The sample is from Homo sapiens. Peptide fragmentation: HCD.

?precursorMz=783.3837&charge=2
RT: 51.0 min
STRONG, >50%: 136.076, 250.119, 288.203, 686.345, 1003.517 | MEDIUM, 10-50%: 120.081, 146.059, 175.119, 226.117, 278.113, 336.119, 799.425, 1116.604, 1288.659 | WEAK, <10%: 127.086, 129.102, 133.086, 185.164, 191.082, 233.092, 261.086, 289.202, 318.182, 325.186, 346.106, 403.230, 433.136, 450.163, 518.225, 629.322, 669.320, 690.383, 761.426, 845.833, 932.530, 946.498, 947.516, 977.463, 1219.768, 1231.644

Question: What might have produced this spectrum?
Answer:
1. NYGDLGFLGPEDLR, almost certain, 99%

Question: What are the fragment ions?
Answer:
- imm. F, 120.081
- imm. Y, 136.076
- y1, 175.119
- a2, 250.119
- b2-NH3, 261.086
- b2, 278.113
- y2, 288.203
- int. LGF, 318.182
- int. YGD, 336.119
- y3, 403.230
- b4-NH3, 433.136
- b4, 450.163
- y5, 629.322
- y6-NH3, 669.320
- y6, 686.345
- y7, 799.425
- y8, 946.498
- y9, 1003.517
- y10, 1116.604
- y12, 1288.659

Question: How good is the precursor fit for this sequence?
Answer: Expected m/z 783.3834; deviation +0.4 ppm.

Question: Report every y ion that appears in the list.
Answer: y1, y2, y3, y5, y6, y7, y8, y9, y10 and y12.